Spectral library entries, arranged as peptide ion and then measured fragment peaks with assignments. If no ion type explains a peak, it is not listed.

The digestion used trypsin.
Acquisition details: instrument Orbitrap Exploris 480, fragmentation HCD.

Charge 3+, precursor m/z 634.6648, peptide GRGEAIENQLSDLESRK
101.071 , 98 = imm Q
102.056 , 93 = imm E
129.103 , 83 = y1-18
147.114 , 37 = y1
226.085 , 85 = int EN-18
243.109 , 78 = int NQ
244.094 , 44 = int EN
316.693 , 90 = y5(2+)
357.185 , 63 = b7(2+)
374.206 , 37 = y6(2+)
390.247 , 102 = y3
400.202 , 48 = b4
405.698 , 40 = b8-17(2+)
414.206 , 153 = b8(2+)
417.722 , 114 = y7(2+)
469.725 , 54 = b9-17(2+)
471.232 , 175 = b5
474.264 , 70 = y8(2+)
478.236 , 249 = b9(2+)
519.291 , 168 = y4
526.268 , 40 = b10-17(2+)
529.284 , 52 = y9-18(2+)
534.776 , 44 = b10(2+)
556.320 , 60 = a6
578.297 , 65 = b11(2+)
584.319 , 448 = b6
595.317 , 52 = y10(2+)
628.656 , 53 = parent-18(3+)
628.993 , 244 = parent-17(3+)
632.374 , 203 = y5
685.363 , 55 = a7
713.361 , 507 = b7
730.386 , 38 = y6-17
747.404 , 252 = y6
799.414 , 37 = a8
816.427 , 67 = y14(2+)
817.418 , 42 = y7-17
827.405 , 233 = b8
834.437 , 999 = y7
927.467 , 60 = a9
929.504 , 32 = y8-18
938.437 , 46 = b9-17
947.523 , 359 = y8
955.464 , 348 = b9
1058.552 , 38 = y9-17
1068.542 , 37 = b10
1075.576 , 41 = y9
1189.612 , 32 = y10
1270.595 , 40 = b12
Match probability: 0.98

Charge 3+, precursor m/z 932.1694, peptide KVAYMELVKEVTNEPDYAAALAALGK
129.103 , 815 = y1-18
136.077 , 99 = imm Y
147.114 , 63 = y1
186.125 , 61 = y2-18
204.135 , 161 = y2
213.089 , 78 = int PD
228.173 , 102 = b2
299.209 , 82 = b3
317.221 , 98 = y3
388.259 , 116 = y4
459.294 , 163 = y5
462.275 , 86 = b4
572.383 , 108 = y6
580.825 , 296 = y12(2+)
587.322 , 60 = b10-18(2+)
593.316 , 96 = b5
596.328 , 96 = b10(2+)
643.423 , 163 = y7
645.857 , 96 = b11(2+)
694.365 , 78 = a6
702.359 , 74 = y14(2+)
714.450 , 237 = y8
722.363 , 117 = b6
753.409 , 73 = b13(2+)
753.909 , 91 = b13(2+) iso1
785.495 , 222 = y9
809.425 , 87 = b14-17(2+)
817.932 , 262 = b14(2+)
835.443 , 200 = b7
926.159 , 75 = parent-18(3+)
926.506 , 186 = parent-17(3+)
934.513 , 392 = b8
948.566 , 156 = y10
1005.505 , 65 = b17(2+)
1063.571 , 203 = y11
1101.599 , 68 = y21(2+)
1112.070 , 65 = b20(2+)
1112.572 , 138 = b20(2+) iso1
1160.638 , 999 = y12
1167.110 , 80 = y22(2+)
1240.138 , 77 = y23-17(2+)
1284.175 , 140 = y24(2+)
1289.676 , 140 = y13
1290.696 , 166 = b11
1403.736 , 118 = y14
1504.748 , 159 = y15
1603.862 , 67 = y16
1634.878 , 98 = b14
Match probability: 0.99

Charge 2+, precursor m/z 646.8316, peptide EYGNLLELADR
102.056 , 70 = a1
136.077 , 199 = imm Y
172.074 , 97 = int GN
175.120 , 289 = y1
199.182 , 70 = int LL-28
227.177 , 53 = int LL
265.120 , 513 = a2
273.124 , 58 = y2-17
275.104 , 303 = b2-18
285.159 , 50 = int GNL
290.149 , 108 = y2
293.114 , 62 = b2
332.126 , 48 = b3-18
361.185 , 272 = y3
446.170 , 189 = b4-18
474.271 , 431 = y4
559.254 , 362 = b5-18
585.305 , 141 = y5-18
603.313 , 914 = y5
716.397 , 999 = y6
829.485 , 403 = y7
943.533 , 127 = y8
983.518 , 64 = y9-17
1000.549 , 681 = y9
Match probability: 0.99

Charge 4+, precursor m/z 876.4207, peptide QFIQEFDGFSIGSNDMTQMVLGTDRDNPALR
120.081 , 399 = imm F
389.223 , 59 = b3
517.279 , 57 = b4
557.788 , 100 = y10(2+)
570.340 , 89 = y5
614.341 , 59 = y11(2+)
646.322 , 108 = b5
663.859 , 57 = y12(2+)
664.361 , 69 = y12(2+) iso1
729.386 , 85 = y13(2+)
793.410 , 65 = y14(2+)
843.940 , 189 = y15(2+)
908.417 , 86 = b7
909.457 , 217 = y16(2+)
966.967 , 137 = y17(2+)
967.474 , 197 = y17(2+) iso1
1023.996 , 112 = y18(2+)
1024.495 , 206 = y18(2+) iso1
1067.516 , 187 = y19(2+)
1087.023 , 94 = y20-18(2+)
1087.511 , 216 = y20-17(2+)
1096.031 , 591 = y20(2+)
1096.526 , 999 = y20(2+) iso1
1152.558 , 157 = y21(2+)
1181.543 , 109 = b10-18
1182.533 , 115 = b10-17
1196.087 , 115 = y22(2+)
Match probability: 0.99

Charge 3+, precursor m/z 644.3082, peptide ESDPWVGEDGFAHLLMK
102.056 , 336 = a1
104.053 , 372 = imm M
110.072 , 131 = imm H
120.082 , 239 = imm F
129.103 , 447 = y1-18
130.087 , 206 = y1-17
147.114 , 316 = y1
159.093 , 371 = imm W
189.089 , 140 = a2
278.156 , 326 = y2
314.102 , 213 = b3-18
383.210 , 123 = int PWV
391.240 , 176 = y3
399.168 , 177 = int DPW
411.153 , 359 = b4-18
458.760 , 189 = y8(2+)
504.327 , 156 = y4
533.939 , 370 = y14(3+)
597.238 , 239 = b5-18
609.307 , 999 = y11(2+)
641.382 , 207 = y5
658.843 , 522 = y12(2+)
712.426 , 254 = y6
751.878 , 130 = y13(2+)
859.487 , 125 = y7
916.509 , 325 = y8
1031.544 , 275 = y9
1217.607 , 508 = y11
1316.676 , 259 = y12
Match probability: 0.99

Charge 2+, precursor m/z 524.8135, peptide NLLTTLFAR
175.121 , 75 = y1
200.140 , 943 = a2
215.141 , 38 = int LT
228.135 , 347 = b2
323.213 , 34 = b3-18
341.221 , 200 = b3
376.202 , 27 = y3-17
393.229 , 69 = y3
506.312 , 103 = y4
607.359 , 241 = y5
690.404 , 31 = y6-18
708.407 , 957 = y6
803.478 , 83 = b7
821.493 , 999 = y7
Match probability: 0.99